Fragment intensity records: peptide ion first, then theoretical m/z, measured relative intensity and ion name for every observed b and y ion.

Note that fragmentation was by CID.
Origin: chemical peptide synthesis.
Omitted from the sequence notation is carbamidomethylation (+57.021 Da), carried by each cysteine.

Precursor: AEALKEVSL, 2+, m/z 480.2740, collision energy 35
m/z: 132.102 Int.: 1 = y1+
m/z: 201.087 Int.: 50 = b2+
m/z: 219.134 Int.: 37 = y2+
m/z: 257.155 Int.: 1 = b5++
m/z: 272.124 Int.: 22 = b3+
m/z: 288.174 Int.: 1 = y5++
m/z: 318.202 Int.: 1 = y3+
m/z: 321.676 Int.: 1 = b6++
m/z: 371.211 Int.: 1 = b7++
m/z: 380.234 Int.: 8 = y7++
m/z: 385.208 Int.: 20 = b4+
m/z: 414.727 Int.: 13 = b8++
m/z: 447.245 Int.: 6 = y4+
m/z: 513.303 Int.: 3 = b5+
m/z: 575.340 Int.: 41 = y5+
m/z: 642.346 Int.: 2 = b6+
m/z: 688.424 Int.: 27 = y6+
m/z: 741.414 Int.: 57 = b7+
m/z: 759.461 Int.: 100 = y7+
m/z: 828.446 Int.: 25 = b8+
m/z: 888.504 Int.: 1 = y8+

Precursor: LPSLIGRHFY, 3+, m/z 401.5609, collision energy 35
m/z: 182.081 Int.: 1 = y1+
m/z: 211.144 Int.: 3 = b2+
m/z: 298.176 Int.: 1 = b3+
m/z: 311.658 Int.: 1 = y4++
m/z: 329.150 Int.: 2 = y2+
m/z: 340.169 Int.: 1 = y5++
m/z: 369.237 Int.: 1 = b7++
m/z: 396.711 Int.: 1 = y6++
m/z: 411.260 Int.: 1 = b4+
m/z: 437.767 Int.: 3 = b8++
m/z: 453.253 Int.: 1 = y7++
m/z: 466.208 Int.: 1 = y3+
m/z: 496.769 Int.: 18 = y8++
m/z: 511.301 Int.: 3 = b9++
m/z: 524.344 Int.: 1 = b5+
m/z: 545.296 Int.: 100 = y9++
m/z: 581.366 Int.: 1 = b6+
m/z: 622.310 Int.: 1 = y4+
m/z: 679.331 Int.: 1 = y5+
m/z: 737.467 Int.: 1 = b7+
m/z: 792.415 Int.: 1 = y6+
m/z: 874.526 Int.: 1 = b8+
m/z: 905.499 Int.: 1 = y7+
m/z: 992.531 Int.: 1 = y8+

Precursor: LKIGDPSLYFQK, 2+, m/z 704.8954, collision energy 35
m/z: 242.186 Int.: 10 = b2+
m/z: 275.171 Int.: 1 = y2+
m/z: 312.689 Int.: 1 = b6++
m/z: 355.270 Int.: 8 = b3+
m/z: 356.205 Int.: 1 = b7++
m/z: 412.292 Int.: 2 = b4+
m/z: 412.747 Int.: 2 = b8++
m/z: 422.240 Int.: 5 = y3+
m/z: 441.740 Int.: 1 = y7++
m/z: 494.279 Int.: 1 = b9++
m/z: 499.253 Int.: 1 = y8++
m/z: 527.319 Int.: 55 = b5+
m/z: 584.306 Int.: 3 = y10++
m/z: 585.303 Int.: 7 = y4+
m/z: 624.372 Int.: 2 = b6+
m/z: 631.843 Int.: 4 = b11++
m/z: 648.353 Int.: 13 = y11++
m/z: 698.387 Int.: 2 = y5+
m/z: 711.404 Int.: 1 = b7+
m/z: 785.419 Int.: 1 = y6+
m/z: 824.488 Int.: 4 = b8+
m/z: 882.472 Int.: 100 = y7+
m/z: 987.551 Int.: 8 = b9+
m/z: 997.499 Int.: 6 = y8+
m/z: 1054.520 Int.: 33 = y9+
m/z: 1134.619 Int.: 4 = b10+
m/z: 1167.604 Int.: 55 = y10+
m/z: 1262.678 Int.: 6 = b11+

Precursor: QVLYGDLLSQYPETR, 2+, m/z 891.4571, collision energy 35
m/z: 276.167 Int.: 7 = y2+
m/z: 341.218 Int.: 7 = b3+
m/z: 405.209 Int.: 2 = y3+
m/z: 497.254 Int.: 1 = y8++
m/z: 502.262 Int.: 100 = y4+
m/z: 504.282 Int.: 6 = b4+
m/z: 553.796 Int.: 1 = y9++
m/z: 561.303 Int.: 3 = b5+
m/z: 611.309 Int.: 1 = y10++
m/z: 639.820 Int.: 1 = y11++
m/z: 665.325 Int.: 98 = y5+
m/z: 676.330 Int.: 6 = b6+
m/z: 721.352 Int.: 8 = y12++
m/z: 777.894 Int.: 22 = y13++
m/z: 789.414 Int.: 15 = b7+
m/z: 793.384 Int.: 26 = y6+
m/z: 827.428 Int.: 4 = y14++
m/z: 880.416 Int.: 79 = y7+
m/z: 902.498 Int.: 14 = b8+
m/z: 989.530 Int.: 11 = b9+
m/z: 993.500 Int.: 44 = y8+
m/z: 1106.584 Int.: 22 = y9+
m/z: 1117.589 Int.: 33 = b10+
m/z: 1221.611 Int.: 13 = y10+
m/z: 1278.632 Int.: 45 = y11+
m/z: 1280.652 Int.: 48 = b11+
m/z: 1377.705 Int.: 2 = b12+
m/z: 1441.696 Int.: 30 = y12+
m/z: 1506.747 Int.: 3 = b13+
m/z: 1554.780 Int.: 18 = y13+
m/z: 1607.795 Int.: 4 = b14+
m/z: 1653.848 Int.: 1 = y14+

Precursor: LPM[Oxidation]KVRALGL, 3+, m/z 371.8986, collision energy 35
m/z: 132.102 Int.: 3 = y1+
m/z: 189.123 Int.: 3 = y2+
m/z: 211.144 Int.: 1 = b2+
m/z: 243.641 Int.: 1 = b4++
m/z: 265.176 Int.: 1 = y5++
m/z: 293.175 Int.: 1 = b5++
m/z: 302.207 Int.: 1 = y3+
m/z: 314.711 Int.: 1 = y6++
m/z: 358.180 Int.: 1 = b3+
m/z: 378.758 Int.: 1 = y7++
m/z: 406.744 Int.: 3 = b7++
m/z: 452.276 Int.: 7 = y8++
m/z: 463.286 Int.: 11 = b8++
m/z: 486.274 Int.: 1 = b4+
m/z: 491.797 Int.: 33 = b9++
m/z: 500.802 Int.: 100 = y9++
m/z: 529.346 Int.: 1 = y5+
m/z: 585.343 Int.: 1 = b5+
m/z: 628.414 Int.: 1 = y6+
m/z: 756.509 Int.: 1 = y7+
m/z: 812.481 Int.: 1 = b7+
m/z: 903.544 Int.: 1 = y8+

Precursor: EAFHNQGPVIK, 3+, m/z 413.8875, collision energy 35
m/z: 130.602 Int.: 4 = y2++
m/z: 147.113 Int.: 10 = y1+
m/z: 180.136 Int.: 1 = y3++
m/z: 201.087 Int.: 1 = b2+
m/z: 228.663 Int.: 37 = y4++
m/z: 243.111 Int.: 1 = b4++
m/z: 257.173 Int.: 15 = y5++
m/z: 260.197 Int.: 9 = y2+
m/z: 300.132 Int.: 7 = b5++
m/z: 321.203 Int.: 10 = y6++
m/z: 348.155 Int.: 1 = b3+
m/z: 359.265 Int.: 7 = y3+
m/z: 364.162 Int.: 1 = b6++
m/z: 378.224 Int.: 19 = y7++
m/z: 392.672 Int.: 1 = b7++
m/z: 446.754 Int.: 39 = y8++
m/z: 456.318 Int.: 100 = y4+
m/z: 485.214 Int.: 1 = b4+
m/z: 513.340 Int.: 94 = y5+
m/z: 520.288 Int.: 18 = y9++
m/z: 547.275 Int.: 2 = b10++
m/z: 555.806 Int.: 1 = y10++
m/z: 599.257 Int.: 10 = b5+
m/z: 641.398 Int.: 1 = y6+
m/z: 727.316 Int.: 1 = b6+
m/z: 755.441 Int.: 1 = y7+
m/z: 784.337 Int.: 1 = b7+
m/z: 881.390 Int.: 1 = b8+

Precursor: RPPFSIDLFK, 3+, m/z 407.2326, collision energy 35
m/z: 147.113 Int.: 9 = y1+
m/z: 176.111 Int.: 21 = b3++
m/z: 204.136 Int.: 1 = y3++
m/z: 249.645 Int.: 22 = b4++
m/z: 254.161 Int.: 71 = b2+
m/z: 261.650 Int.: 13 = y4++
m/z: 293.161 Int.: 33 = b5++
m/z: 294.181 Int.: 17 = y2+
m/z: 318.192 Int.: 34 = y5++
m/z: 349.703 Int.: 64 = b6++
m/z: 351.214 Int.: 17 = b3+
m/z: 361.708 Int.: 53 = y6++
m/z: 407.216 Int.: 6 = b7++
m/z: 407.265 Int.: 6 = y3+
m/z: 435.242 Int.: 2 = y7++
m/z: 463.758 Int.: 12 = b8++
m/z: 483.768 Int.: 86 = y8++
m/z: 498.282 Int.: 35 = b4+
m/z: 522.292 Int.: 100 = y4+
m/z: 537.293 Int.: 17 = b9++
m/z: 585.314 Int.: 23 = b5+
m/z: 635.376 Int.: 23 = y5+
m/z: 698.398 Int.: 2 = b6+
m/z: 722.408 Int.: 41 = y6+
m/z: 813.425 Int.: 1 = b7+
m/z: 869.477 Int.: 1 = y7+
m/z: 926.509 Int.: 1 = b8+

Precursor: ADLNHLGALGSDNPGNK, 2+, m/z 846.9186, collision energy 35
m/z: 261.156 Int.: 2 = y2+
m/z: 300.155 Int.: 1 = b3+
m/z: 318.177 Int.: 2 = y3+
m/z: 414.198 Int.: 1 = b4+
m/z: 415.230 Int.: 27 = y4+
m/z: 451.222 Int.: 1 = y9++
m/z: 453.246 Int.: 1 = b9++
m/z: 515.252 Int.: 1 = y11++
m/z: 525.272 Int.: 1 = b11++
m/z: 529.273 Int.: 28 = y5+
m/z: 551.257 Int.: 19 = b5+
m/z: 582.786 Int.: 1 = b12++
m/z: 639.807 Int.: 1 = b13++
m/z: 640.323 Int.: 17 = y13++
m/z: 644.300 Int.: 5 = y6+
m/z: 664.341 Int.: 51 = b6+
m/z: 697.345 Int.: 8 = y14++
m/z: 716.844 Int.: 2 = b15++
m/z: 721.363 Int.: 10 = b7+
m/z: 731.332 Int.: 11 = y7+
m/z: 753.887 Int.: 52 = y15++
m/z: 773.866 Int.: 4 = b16++
m/z: 788.353 Int.: 52 = y8+
m/z: 792.400 Int.: 26 = b8+
m/z: 811.400 Int.: 4 = y16++
m/z: 901.437 Int.: 29 = y9+
m/z: 905.484 Int.: 36 = b9+
m/z: 962.505 Int.: 9 = b10+
m/z: 972.474 Int.: 17 = y10+
m/z: 1029.496 Int.: 100 = y11+
m/z: 1049.537 Int.: 3 = b11+
m/z: 1142.580 Int.: 39 = y12+
m/z: 1164.564 Int.: 35 = b12+
m/z: 1278.607 Int.: 37 = b13+
m/z: 1279.639 Int.: 27 = y13+
m/z: 1375.660 Int.: 2 = b14+
m/z: 1393.682 Int.: 2 = y14+
m/z: 1432.682 Int.: 3 = b15+
m/z: 1506.766 Int.: 1 = y15+
m/z: 1546.724 Int.: 4 = b16+